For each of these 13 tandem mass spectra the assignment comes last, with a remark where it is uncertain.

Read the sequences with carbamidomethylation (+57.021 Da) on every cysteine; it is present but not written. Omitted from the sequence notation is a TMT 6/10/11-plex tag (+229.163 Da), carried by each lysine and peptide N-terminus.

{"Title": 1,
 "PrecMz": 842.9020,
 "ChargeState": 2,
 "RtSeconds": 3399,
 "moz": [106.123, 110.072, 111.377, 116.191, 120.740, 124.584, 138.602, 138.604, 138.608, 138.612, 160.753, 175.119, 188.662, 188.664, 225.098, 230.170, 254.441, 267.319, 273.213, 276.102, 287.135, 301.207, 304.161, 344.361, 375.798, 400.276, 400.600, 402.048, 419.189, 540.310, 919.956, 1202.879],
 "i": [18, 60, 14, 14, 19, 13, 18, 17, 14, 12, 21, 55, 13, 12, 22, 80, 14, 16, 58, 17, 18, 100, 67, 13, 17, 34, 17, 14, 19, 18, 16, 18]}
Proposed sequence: AVPDSSHLDDDER - highly likely
Molecular formula: C66[13C]4H110N19[15N]O28 | Monoisotopic mass: 1683.7903 Da | Explained intensity: 60% | Bonds covered: 5 of 12 | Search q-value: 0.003 | Source protein: GH01576p (msk, Q86NK4) | Precursor neutral mass: 1683.789 Da | Order not shown by the fragments: P3-D10
Assigned peaks: immonium H at 110.072, y1 at 175.119, int SH at 225.098, cleaved tag at 230.170, a1 at 273.213, y2-NH3 at 287.135, b1 at 301.207, y2 at 304.161, b2 at 400.276, y3 at 419.189

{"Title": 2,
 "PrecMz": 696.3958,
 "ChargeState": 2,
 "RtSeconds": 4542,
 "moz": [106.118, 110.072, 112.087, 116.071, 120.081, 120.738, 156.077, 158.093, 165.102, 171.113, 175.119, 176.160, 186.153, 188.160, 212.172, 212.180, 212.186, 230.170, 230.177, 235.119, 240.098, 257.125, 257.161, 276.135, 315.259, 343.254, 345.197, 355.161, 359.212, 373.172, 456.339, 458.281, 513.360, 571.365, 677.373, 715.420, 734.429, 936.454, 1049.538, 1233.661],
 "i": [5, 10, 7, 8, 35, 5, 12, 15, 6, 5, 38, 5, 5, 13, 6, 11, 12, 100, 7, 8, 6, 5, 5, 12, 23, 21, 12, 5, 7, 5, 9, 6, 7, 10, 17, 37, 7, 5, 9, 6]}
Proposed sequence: ILGSDFQQVR - almost certain
Molecular formula: C59[13C]4H103N16[15N]O18 | Monoisotopic mass: 1390.7772 Da | Explained intensity: 67% | Bonds covered: 5 of 9 | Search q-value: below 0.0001 | Source protein: Origin recognition complex subunit 5 (Orc5, Q24169) | Precursor neutral mass: 1390.777 Da | Order not shown by the fragments: S4-D5, F6-V9
Assigned peaks: immonium R-NH3 at 112.087, immonium F at 120.081, y1-NH3 at 158.093, int LG at 171.113, y1 at 175.119, cleaved tag at 230.170, int QQ at 257.125, y2-NH3 at 257.161, int FQ at 276.135, a1 at 315.259, b1 at 343.254, int LGSD at 373.172, b2 at 456.339, b3 at 513.360, y5 at 677.373, b5 at 715.420, y8 at 936.454, y9 at 1049.538

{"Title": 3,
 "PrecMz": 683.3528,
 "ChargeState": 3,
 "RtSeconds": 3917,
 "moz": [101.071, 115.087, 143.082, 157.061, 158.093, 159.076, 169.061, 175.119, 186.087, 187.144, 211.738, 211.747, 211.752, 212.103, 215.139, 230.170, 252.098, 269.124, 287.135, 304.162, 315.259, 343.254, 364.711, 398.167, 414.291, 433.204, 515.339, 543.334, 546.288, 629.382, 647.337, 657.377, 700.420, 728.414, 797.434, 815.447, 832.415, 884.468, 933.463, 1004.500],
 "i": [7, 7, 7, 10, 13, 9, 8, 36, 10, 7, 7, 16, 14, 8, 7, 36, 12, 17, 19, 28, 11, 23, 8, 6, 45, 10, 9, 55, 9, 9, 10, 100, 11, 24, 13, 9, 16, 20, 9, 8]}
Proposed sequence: LAENASSAAATGQTLEER - almost certain
Molecular formula: C81[13C]4H143N24[15N]O33 | Monoisotopic mass: 2047.0385 Da | Explained intensity: 85% | Bonds covered: 14 of 17 | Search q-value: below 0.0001 | Source protein: LD40224p (Grx3, Q9VJZ6) | Precursor neutral mass: 2047.037 Da | Order not shown by the fragments: S7-A9, G12-Q13
Assigned peaks: immonium Q at 101.071, int AA-CO at 115.087, int AA at 143.082, y1-NH3 at 158.093, int AS at 159.076, y1 at 175.119, int NA at 186.087, int TL-CO at 187.144, int TL at 215.139, cleaved tag at 230.170, y2-NH3 at 287.135, y2 at 304.162, a1 at 315.259, b1 at 343.254, b2 at 414.291, y3 at 433.204, a3 at 515.339, b3 at 543.334, y4 at 546.288, a4 at 629.382, y5 at 647.337, b4 at 657.377, a5 at 700.420, b5 at 728.414, b6-H2O at 797.434, b6 at 815.447, y7 at 832.415, b7-H2O at 884.468, y8 at 933.463, y9 at 1004.500

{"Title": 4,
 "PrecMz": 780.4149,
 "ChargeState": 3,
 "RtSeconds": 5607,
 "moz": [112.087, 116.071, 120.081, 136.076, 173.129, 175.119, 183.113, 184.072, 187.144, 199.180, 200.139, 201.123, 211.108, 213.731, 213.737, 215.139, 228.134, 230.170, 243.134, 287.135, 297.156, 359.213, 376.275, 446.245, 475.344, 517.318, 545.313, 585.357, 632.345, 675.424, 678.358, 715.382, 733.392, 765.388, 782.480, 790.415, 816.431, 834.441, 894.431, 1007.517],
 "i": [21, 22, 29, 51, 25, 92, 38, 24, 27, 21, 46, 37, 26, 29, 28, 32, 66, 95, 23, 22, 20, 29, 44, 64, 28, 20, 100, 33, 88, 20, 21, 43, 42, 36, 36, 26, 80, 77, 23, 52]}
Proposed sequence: ESVSTTLNSAILESLNFER - almost certain
Molecular formula: C98[13C]4H168N25[15N]O36 | Monoisotopic mass: 2338.2219 Da | Explained intensity: 75% | Bonds covered: 11 of 18 | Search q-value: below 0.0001 | Precursor neutral mass: 2338.223 Da | Order not shown by the fragments: L7-I11, L15-E18
Assigned peaks: immonium R-NH3 at 112.087, immonium F at 120.081, int SL-CO at 173.129, y1 at 175.119, int SL-H2O at 183.113, int TL-CO at 187.144, int LN-CO at 200.139, int SL at 201.123, int TL at 215.139, int LN at 228.134, cleaved tag at 230.170, int LE at 243.134, y2-NH3 at 287.135, b1 at 359.213, b2 at 446.245, a3 at 517.318, b3 at 545.313, b4 at 632.345, y5 at 678.358, b5-H2O at 715.382, b5 at 733.392, y6 at 765.388, b6-H2O at 816.431, b6 at 834.441, y7 at 894.431, y8 at 1007.517

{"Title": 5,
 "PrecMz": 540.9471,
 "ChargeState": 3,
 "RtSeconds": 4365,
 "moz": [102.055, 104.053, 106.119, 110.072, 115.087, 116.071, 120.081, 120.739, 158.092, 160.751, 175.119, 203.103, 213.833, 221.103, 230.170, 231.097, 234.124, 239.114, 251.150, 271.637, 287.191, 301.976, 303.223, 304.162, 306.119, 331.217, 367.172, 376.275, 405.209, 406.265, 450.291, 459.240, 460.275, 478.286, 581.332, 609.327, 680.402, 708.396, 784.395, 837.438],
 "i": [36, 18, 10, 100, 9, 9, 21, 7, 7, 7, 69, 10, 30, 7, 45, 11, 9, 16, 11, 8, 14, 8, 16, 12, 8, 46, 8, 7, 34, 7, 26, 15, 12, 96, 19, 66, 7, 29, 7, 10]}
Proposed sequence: TFMVEEIHTER - almost certain
Molecular formula: C68[13C]4H114N17[15N]O22S | Monoisotopic mass: 1619.8180 Da | Explained intensity: 83% | Bonds covered: 9 of 10 | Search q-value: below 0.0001 | Precursor neutral mass: 1619.819 Da | Order not shown by the fragments: E6-I7
Assigned peaks: immonium E at 102.055, immonium M at 104.053, immonium H at 110.072, immonium F at 120.081, y1-NH3 at 158.092, y1 at 175.119, int TE-CO at 203.103, int HT-H2O at 221.103, cleaved tag at 230.170, int TE at 231.097, int HT at 239.114, int IH at 251.150, y4(2+) at 271.637, a1 at 303.223, y2 at 304.162, b1 at 331.217, y3 at 405.209, a2 at 450.291, b2-H2O at 460.275, b2 at 478.286, a3 at 581.332, b3 at 609.327, a4 at 680.402, b4 at 708.396, y6 at 784.395, b5 at 837.438

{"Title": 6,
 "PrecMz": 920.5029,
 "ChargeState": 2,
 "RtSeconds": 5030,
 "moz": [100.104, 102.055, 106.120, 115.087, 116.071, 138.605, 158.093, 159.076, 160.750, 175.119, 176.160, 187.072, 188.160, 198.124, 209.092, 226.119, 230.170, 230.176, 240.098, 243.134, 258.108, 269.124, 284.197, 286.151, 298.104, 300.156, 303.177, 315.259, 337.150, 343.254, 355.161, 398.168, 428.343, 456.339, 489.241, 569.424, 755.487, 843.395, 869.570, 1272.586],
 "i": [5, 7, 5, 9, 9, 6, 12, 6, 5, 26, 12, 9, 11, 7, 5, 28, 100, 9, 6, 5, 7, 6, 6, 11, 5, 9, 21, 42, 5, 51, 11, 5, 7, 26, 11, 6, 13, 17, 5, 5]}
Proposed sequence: LLLGELEPQEGEQR - almost certain
Molecular formula: C77[13C]4H135N20[15N]O27 | Monoisotopic mass: 1838.9941 Da | Explained intensity: 82% | Bonds covered: 8 of 13 | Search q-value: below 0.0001 | Precursor neutral mass: 1838.991 Da | Order not shown by the fragments: G4-E5, L6-E7, P8-E10, G11-E12
Assigned peaks: immonium E at 102.055, y1-NH3 at 158.093, int GE-CO at 159.076, y1 at 175.119, int GE at 187.072, int PQ-CO at 198.124, int PQ at 226.119, cleaved tag at 230.170, int QE-H2O at 240.098, int EL at 243.134, int QE at 258.108, int LLG at 284.197, y2-NH3 at 286.151, int LGE at 300.156, y2 at 303.177, a1 at 315.259, int EPQ-H2O at 337.150, b1 at 343.254, int EPQ at 355.161, a2 at 428.343, b2 at 456.339, y4 at 489.241, b3 at 569.424, b5 at 755.487, y7 at 843.395

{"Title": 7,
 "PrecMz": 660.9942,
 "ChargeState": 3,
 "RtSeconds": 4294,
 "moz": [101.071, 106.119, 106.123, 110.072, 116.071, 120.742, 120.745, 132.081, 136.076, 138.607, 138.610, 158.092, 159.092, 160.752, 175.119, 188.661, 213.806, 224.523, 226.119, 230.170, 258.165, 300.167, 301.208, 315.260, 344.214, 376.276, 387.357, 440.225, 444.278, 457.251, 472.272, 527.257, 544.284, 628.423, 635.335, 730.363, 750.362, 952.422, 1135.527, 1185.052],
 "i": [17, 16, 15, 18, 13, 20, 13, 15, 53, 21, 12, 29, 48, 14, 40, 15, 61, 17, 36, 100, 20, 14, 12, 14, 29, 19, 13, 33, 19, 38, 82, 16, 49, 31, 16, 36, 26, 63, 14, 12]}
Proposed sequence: NQYDSDVTVWSPQGR - almost certain
Molecular formula: C83[13C]4H130N23[15N]O29 | Monoisotopic mass: 1979.9540 Da | Explained intensity: 65% | Bonds covered: 9 of 14 | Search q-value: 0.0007 | Source protein: Proteasome subunit alpha type-1 (Prosalpha6, P12881) | Precursor neutral mass: 1979.961 Da | Order not shown by the fragments: S5-D6, V7-V9, P12-G14
Assigned peaks: immonium Q at 101.071, immonium Y at 136.076, y1-NH3 at 158.092, immonium W at 159.092, y1 at 175.119, int PQ at 226.119, cleaved tag at 230.170, b1 at 344.214, y4-NH3 at 440.225, a2 at 444.278, y4 at 457.251, b2 at 472.272, y5-NH3 at 527.257, y5 at 544.284, b3 at 635.335, y6 at 730.363, b4 at 750.362, b6 at 952.422

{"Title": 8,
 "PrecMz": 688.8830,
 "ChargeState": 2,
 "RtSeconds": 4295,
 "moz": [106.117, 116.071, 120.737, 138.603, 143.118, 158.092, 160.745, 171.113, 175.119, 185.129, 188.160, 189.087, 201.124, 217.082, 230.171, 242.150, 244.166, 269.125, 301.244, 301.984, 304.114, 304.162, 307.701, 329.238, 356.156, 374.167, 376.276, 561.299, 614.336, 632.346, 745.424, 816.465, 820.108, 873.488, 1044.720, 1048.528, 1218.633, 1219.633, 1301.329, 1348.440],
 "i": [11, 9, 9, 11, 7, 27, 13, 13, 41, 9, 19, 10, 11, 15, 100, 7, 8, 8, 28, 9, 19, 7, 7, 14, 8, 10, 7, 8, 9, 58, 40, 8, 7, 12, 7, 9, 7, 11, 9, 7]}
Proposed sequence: VTSDLAGLSER - almost certain
Molecular formula: C55[13C]4H102N15[15N]O21 | Monoisotopic mass: 1375.7510 Da | Explained intensity: 73% | Bonds covered: 7 of 10 | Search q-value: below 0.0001 | Source protein: Something about silencing protein 10 (Sas10, Q9I7W5) | Precursor neutral mass: 1375.751 Da | Order not shown by the fragments: T2-D4, L8-S9
Assigned peaks: int GL-CO at 143.118, y1-NH3 at 158.092, int GL at 171.113, y1 at 175.119, int LA at 185.129, int TS at 189.087, int LS at 201.124, int SE at 217.082, cleaved tag at 230.171, int LAG at 242.150, a1 at 301.244, int TSD at 304.114, y2 at 304.162, b1 at 329.238, y3-NH3 at 374.167, y5 at 561.299, b4-H2O at 614.336, b4 at 632.346, b5 at 745.424, b6 at 816.465, b7 at 873.488, y10 at 1048.528

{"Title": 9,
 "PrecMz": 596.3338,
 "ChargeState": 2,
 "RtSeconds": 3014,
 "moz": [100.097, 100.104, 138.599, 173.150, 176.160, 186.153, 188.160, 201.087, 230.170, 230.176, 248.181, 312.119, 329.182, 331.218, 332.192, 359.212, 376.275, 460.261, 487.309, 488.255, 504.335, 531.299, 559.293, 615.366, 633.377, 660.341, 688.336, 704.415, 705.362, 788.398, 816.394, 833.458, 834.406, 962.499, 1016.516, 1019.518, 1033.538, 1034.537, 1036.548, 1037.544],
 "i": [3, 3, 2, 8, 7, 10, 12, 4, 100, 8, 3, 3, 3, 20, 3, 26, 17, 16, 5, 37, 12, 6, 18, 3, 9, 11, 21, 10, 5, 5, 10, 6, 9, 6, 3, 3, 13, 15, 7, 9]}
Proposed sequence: EEAEAGK - more likely than not
Precursor neutral mass: 1190.653 Da
Assigned peaks: int EA at 201.087, cleaved tag at 230.170, a1 at 331.218, b1 at 359.212, y1 at 376.275, a2 at 460.261, y3-NH3 at 487.309, b2 at 488.255, y3 at 504.335, a3 at 531.299, b3 at 559.293, y4-H2O at 615.366, y4 at 633.377, a4 at 660.341, b4 at 688.336, y5 at 704.415, a6 at 788.398, b6 at 816.394, y6 at 833.458

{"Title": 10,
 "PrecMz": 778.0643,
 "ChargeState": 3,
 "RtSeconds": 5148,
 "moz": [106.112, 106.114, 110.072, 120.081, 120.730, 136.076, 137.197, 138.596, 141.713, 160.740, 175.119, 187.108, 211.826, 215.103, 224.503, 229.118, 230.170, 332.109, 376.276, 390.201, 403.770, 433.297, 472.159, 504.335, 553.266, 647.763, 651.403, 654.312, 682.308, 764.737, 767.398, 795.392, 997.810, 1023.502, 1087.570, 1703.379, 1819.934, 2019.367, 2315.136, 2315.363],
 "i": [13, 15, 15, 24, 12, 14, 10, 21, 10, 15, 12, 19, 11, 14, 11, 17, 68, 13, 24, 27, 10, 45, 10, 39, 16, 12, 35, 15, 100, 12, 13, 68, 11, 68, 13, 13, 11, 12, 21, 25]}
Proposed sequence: CYEIIDVETDDVFAGK - almost certain
Molecular formula: C98[13C]8H164N20[15N]2O34S | Monoisotopic mass: 2331.1710 Da | Explained intensity: 67% | Bonds covered: 9 of 15 | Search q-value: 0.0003 | Source protein: Serine/threonine-protein kinase polo (polo, P52304) | Precursor neutral mass: 2331.171 Da | Order not shown by the fragments: I5-D6, V7-V12
Assigned peaks: immonium F at 120.081, immonium Y at 136.076, int DV-CO at 187.108, int DV at 215.103, int ID at 229.118, cleaved tag at 230.170, int TDD at 332.109, y1 at 376.276, b1 at 390.201, y2 at 433.297, y3 at 504.335, b2 at 553.266, y4 at 651.403, a3 at 654.312, b3 at 682.308, a4 at 767.398, b4 at 795.392, b6 at 1023.502

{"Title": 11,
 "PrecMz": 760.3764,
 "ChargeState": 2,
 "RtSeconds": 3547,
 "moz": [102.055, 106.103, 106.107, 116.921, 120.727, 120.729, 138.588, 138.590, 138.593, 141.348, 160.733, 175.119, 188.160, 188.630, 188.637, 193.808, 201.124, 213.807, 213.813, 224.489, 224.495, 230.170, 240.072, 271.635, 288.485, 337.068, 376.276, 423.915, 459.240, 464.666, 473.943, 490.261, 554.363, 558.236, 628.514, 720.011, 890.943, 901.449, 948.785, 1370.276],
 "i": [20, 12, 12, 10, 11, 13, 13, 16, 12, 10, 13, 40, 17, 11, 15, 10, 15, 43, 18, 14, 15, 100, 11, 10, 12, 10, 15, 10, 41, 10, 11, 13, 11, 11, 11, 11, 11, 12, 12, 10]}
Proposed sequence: NDIEAEESVER - highly likely
Molecular formula: C59[13C]4H103N16[15N]O26 | Monoisotopic mass: 1518.7365 Da | Explained intensity: 34% | Bonds covered: 4 of 10 | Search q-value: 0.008 | Precursor neutral mass: 1518.738 Da | Order not shown by the fragments: N1-D2, I3-E6, S8-E10
Assigned peaks: immonium E at 102.055, y1 at 175.119, cleaved tag at 230.170, b2 at 459.240, y4 at 490.261, b6 at 901.449

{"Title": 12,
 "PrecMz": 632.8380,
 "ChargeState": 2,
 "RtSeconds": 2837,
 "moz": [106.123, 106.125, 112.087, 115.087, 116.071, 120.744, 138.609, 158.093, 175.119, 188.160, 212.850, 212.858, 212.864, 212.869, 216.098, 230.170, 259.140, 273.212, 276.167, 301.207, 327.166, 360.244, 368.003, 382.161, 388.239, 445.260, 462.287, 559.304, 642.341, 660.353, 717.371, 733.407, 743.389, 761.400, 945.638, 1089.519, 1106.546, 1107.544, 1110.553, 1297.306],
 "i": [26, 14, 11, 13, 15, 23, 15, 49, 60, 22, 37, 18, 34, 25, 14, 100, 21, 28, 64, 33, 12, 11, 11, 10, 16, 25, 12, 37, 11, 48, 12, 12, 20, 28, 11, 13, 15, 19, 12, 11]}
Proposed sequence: ASGNTTVETR - almost certain
Molecular formula: C48[13C]4H90N15[15N]O20 | Monoisotopic mass: 1263.6622 Da | Explained intensity: 61% | Bonds covered: 8 of 9 | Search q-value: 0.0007 | Source protein: Bifunctional purine biosynthesis protein ATIC (BEST:GH11240, Q9VC18) | Precursor neutral mass: 1263.661 Da | Order not shown by the fragments: V7-E8
Assigned peaks: immonium R-NH3 at 112.087, y1-NH3 at 158.093, y1 at 175.119, int NT at 216.098, cleaved tag at 230.170, y2-NH3 at 259.140, a1 at 273.212, y2 at 276.167, b1 at 301.207, a2 at 360.244, b2 at 388.239, b3 at 445.260, b4 at 559.304, b5-H2O at 642.341, b5 at 660.353, a6 at 733.407, b6-H2O at 743.389, b6 at 761.400

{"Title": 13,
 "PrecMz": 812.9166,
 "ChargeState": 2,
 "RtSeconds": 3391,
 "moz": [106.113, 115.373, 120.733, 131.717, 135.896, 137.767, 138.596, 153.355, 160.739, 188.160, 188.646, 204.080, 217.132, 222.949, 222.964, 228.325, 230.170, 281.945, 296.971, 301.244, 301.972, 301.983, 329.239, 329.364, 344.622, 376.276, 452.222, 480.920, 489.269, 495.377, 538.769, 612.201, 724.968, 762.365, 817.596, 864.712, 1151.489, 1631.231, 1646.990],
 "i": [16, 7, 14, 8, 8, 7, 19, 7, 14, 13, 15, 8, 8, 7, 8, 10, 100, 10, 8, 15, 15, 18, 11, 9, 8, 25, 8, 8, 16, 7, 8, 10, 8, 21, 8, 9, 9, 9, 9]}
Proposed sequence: VCASDEESAAK - highly likely
Molecular formula: C61[13C]8H115N15[15N]2O25S | Monoisotopic mass: 1623.8180 Da | Explained intensity: 36% | Bonds covered: 4 of 10 | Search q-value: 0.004 | Precursor neutral mass: 1623.819 Da | Order not shown by the fragments: A3-D5, E6-A10
Assigned peaks: cleaved tag at 230.170, a1 at 301.244, b1 at 329.239, y1 at 376.276, b2 at 489.269, b5 at 762.365

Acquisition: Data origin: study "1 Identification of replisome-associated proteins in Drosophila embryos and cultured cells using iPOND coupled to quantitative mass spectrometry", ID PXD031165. Sample: Drosophila melanogaster. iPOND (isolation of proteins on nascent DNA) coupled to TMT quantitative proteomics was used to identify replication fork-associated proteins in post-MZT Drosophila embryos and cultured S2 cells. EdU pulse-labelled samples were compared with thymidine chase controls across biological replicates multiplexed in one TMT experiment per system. The protease here was trypsin. Fragment ions were generated by HCD.